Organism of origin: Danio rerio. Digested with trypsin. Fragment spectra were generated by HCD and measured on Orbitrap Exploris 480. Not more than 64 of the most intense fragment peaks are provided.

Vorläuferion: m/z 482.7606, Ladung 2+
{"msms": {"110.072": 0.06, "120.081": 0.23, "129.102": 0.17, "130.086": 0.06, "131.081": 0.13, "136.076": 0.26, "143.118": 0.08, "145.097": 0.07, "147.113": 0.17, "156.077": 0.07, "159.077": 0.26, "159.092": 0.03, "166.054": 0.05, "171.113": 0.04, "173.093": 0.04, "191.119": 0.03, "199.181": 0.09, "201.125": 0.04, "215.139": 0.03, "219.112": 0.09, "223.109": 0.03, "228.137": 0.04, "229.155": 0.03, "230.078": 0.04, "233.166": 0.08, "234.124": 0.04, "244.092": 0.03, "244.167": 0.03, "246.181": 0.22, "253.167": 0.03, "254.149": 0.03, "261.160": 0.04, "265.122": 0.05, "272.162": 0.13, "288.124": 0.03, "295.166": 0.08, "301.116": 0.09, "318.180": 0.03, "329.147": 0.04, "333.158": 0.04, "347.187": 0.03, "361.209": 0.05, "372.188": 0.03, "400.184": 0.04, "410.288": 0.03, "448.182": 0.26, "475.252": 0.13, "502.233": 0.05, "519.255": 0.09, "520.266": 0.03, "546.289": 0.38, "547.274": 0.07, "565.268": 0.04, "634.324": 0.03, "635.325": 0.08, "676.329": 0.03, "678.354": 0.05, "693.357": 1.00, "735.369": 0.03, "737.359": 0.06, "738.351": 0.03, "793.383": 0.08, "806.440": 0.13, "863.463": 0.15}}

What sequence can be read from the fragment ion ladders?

With m/z 482.7606 and charge 2+, the precursor has a neutral mass of 963.507 Da.

y ions, from the C-terminus, starting at water plus a proton (19.018):
y1 147.113: +128.095 = K
y2 246.181: +99.068 = V
y3 361.209: +115.028 = D
y4 475.252: +114.043 = N
y5 546.289: +71.037 = A
y6 693.357: +147.068 = F
y7 806.440: +113.083 = L/I
y8 863.463: +57.023 = G
Delta mass, final y ion to intact peptide (MH+): 101.05 = T

Reading the b ions from the N-terminus, with a proton (1.007) as the start:
b2 159.077: +158.070 = a gap that fits A + S, or G + T (order open)
b3 272.162: +113.085 = L/I

Spectrum assigned to TGIFANDVK (calc. 963.503 Da). Telling L from I takes more than these masses.

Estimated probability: 0.99
Fragment ions:
m/z 693.36: y6
m/z 546.29: y5
m/z 448.18: int. FAND
m/z 159.08: b2
m/z 120.08: imm F
m/z 246.18: y2
m/z 129.10: y1-18
m/z 147.11: y1
m/z 863.46: y8
m/z 272.16: b3
m/z 806.44: y7
m/z 131.08: a2
m/z 475.25: y4
m/z 301.12: int. AND
m/z 219.11: int. FA
m/z 143.12: int. GI-28
m/z 233.17: int. IF-28
m/z 130.09: y1-17
m/z 361.21: y3
m/z 230.08: int. ND
m/z 329.15: int. NDV
m/z 261.16: int. IF
m/z 333.16: int. FAN
m/z 171.11: int. GI
m/z 400.18: int. ANDV
m/z 318.18: int. GIF
m/z 191.12: int. FA-28
m/z 244.17: a3
m/z 254.15: b3-18
m/z 347.19: y6(2+)
m/z 676.33: y6-17
m/z 229.16: y2-17